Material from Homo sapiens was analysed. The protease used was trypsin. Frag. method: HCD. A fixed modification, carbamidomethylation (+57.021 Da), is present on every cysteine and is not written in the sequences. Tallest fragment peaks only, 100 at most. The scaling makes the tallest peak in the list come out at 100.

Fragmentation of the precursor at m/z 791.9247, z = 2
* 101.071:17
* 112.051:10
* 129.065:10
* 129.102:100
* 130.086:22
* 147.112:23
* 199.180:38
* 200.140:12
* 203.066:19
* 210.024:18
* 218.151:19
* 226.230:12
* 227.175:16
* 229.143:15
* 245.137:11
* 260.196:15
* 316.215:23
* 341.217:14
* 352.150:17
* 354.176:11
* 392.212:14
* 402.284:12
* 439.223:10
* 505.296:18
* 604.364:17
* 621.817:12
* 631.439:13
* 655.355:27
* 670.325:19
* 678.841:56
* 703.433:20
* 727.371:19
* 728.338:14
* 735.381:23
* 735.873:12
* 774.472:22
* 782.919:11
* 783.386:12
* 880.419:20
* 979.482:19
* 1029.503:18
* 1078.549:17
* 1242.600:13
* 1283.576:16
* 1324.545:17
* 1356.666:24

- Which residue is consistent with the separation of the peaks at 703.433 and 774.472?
  The match is alanine (A): gap 71.039, residue mass 71.037.

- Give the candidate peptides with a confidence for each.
  ILNSDEHAVVISSAK (confidence 0.99)

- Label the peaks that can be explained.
  129.102: y1-H2O, 130.086: y1-NH3, 147.112: y1, 199.180: a2, 200.140: y2-H2O, 203.066: int. SD, 218.151: y2, 227.175: b2, 341.217: b3, 392.212: y4, 505.296: y5, 604.364: y6, 621.817: y12²⁺, 670.325: y13-NH3²⁺, 678.841: y13²⁺, 703.433: y7, 735.381: y14²⁺, 774.472: y8, 782.919: p-H2O²⁺, 880.419: b8, 979.482: b9, 1078.549: b10, 1356.666: y13